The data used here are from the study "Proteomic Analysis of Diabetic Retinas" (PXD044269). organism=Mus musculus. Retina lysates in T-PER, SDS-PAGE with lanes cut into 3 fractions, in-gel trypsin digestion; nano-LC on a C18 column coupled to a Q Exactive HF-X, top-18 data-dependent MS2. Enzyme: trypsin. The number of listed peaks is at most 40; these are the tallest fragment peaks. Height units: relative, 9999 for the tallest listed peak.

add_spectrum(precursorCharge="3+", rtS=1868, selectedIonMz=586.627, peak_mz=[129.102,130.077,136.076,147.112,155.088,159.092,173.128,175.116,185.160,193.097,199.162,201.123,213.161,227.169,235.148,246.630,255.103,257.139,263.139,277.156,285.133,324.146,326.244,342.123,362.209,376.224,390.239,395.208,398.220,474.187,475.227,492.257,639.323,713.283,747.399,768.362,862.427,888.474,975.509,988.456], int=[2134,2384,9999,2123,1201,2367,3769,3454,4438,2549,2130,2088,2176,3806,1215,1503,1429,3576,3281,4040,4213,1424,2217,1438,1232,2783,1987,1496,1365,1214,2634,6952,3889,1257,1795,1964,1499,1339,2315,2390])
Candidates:
1. VINGTWVGYEFPGYR [confident, 99%]
Modifications: none
Formula: C84H116N20O22
Explained intensity: 37%
Bonds covered: 7 of 14
From protein: Beta-crystallin B3 (Crybb3, Q9JJU9)
Protein positions: 153-167
Protein's organism: Mus musculus
Order not shown by the fragments: V1-I2, N3-V7, G8-Y9, G13-Y14
Fragment assignments: [(136.076, "Y immonium"), (159.092, "W immonium"), (175.116, "y1"), (213.161, "b2"), (246.630, "y4 2+"), (395.208, "y3"), (475.227, "y4-NH3"), (492.257, "y4"), (639.323, "y5"), (768.362, "y6"), (988.456, "y8")]